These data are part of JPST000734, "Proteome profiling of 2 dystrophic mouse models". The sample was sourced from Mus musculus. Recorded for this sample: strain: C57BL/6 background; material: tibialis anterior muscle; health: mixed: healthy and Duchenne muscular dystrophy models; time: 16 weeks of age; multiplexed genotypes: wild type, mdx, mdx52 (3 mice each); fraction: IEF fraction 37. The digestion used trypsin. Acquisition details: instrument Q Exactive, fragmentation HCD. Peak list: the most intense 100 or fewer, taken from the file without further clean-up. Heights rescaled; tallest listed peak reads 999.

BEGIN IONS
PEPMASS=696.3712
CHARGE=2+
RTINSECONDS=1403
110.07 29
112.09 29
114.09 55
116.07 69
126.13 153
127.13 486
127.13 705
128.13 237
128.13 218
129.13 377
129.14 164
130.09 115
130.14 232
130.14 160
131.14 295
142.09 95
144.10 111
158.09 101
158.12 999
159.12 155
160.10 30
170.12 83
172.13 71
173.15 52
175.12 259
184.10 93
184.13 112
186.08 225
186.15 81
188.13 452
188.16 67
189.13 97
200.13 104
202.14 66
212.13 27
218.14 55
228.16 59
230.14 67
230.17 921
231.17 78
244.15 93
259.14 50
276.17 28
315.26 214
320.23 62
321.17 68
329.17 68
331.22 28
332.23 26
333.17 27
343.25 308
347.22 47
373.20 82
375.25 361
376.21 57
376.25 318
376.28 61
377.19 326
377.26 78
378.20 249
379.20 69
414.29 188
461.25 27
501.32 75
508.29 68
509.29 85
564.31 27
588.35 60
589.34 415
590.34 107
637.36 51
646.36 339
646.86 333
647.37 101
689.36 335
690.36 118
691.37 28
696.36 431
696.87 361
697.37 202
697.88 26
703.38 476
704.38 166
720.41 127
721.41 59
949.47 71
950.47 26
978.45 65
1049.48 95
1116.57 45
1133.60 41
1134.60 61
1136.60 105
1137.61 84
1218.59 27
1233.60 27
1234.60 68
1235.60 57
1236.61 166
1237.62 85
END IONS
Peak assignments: y1+ (175.12); y2+ (276.17); y4+ (461.25); y5+ (689.36); y8+ (978.45); y9+ (1049.48); b1+ (343.25); b2+ (414.29); b3+ (501.32); b4+ (588.35); b5+ (703.38); b8+ (1116.57); y1-NH3+ (158.09); y2-NH3+ (259.14); a1+ (315.26); R-NH3 immonium (112.09); tag ion (230.17); reporter ion (126.13); reporter ion (127.13); reporter ion (127.13); reporter ion (128.13); reporter ion (128.13); reporter ion (129.13); reporter ion (129.14); reporter ion (130.14); reporter ion (130.14); reporter ion (131.14); tag ion isotope (231.17); y5+ isotope (690.36); y5+ 2nd isotope (691.37); b5+ isotope (704.38)
Match: [TMT6plex]-LASSDK[Succinyl]GQTR
Confidence in the match: 0.90
Other candidates: n/a
Mods: a TMT 6/10/11-plex tag on the N-terminus and succinylation on K6
Chemical formula: C54[13C]4H99N16[15N]O22
Theoretical neutral mass: 1390.7255 Da
Mass error: +1.7 ppm
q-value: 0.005
Protein: Triadin (Trdn, E9Q9K5)
Protein positions: 503-512
Measured neutral mass: 1390.728 Da
Order not fixed by the main ion series: G7-Q8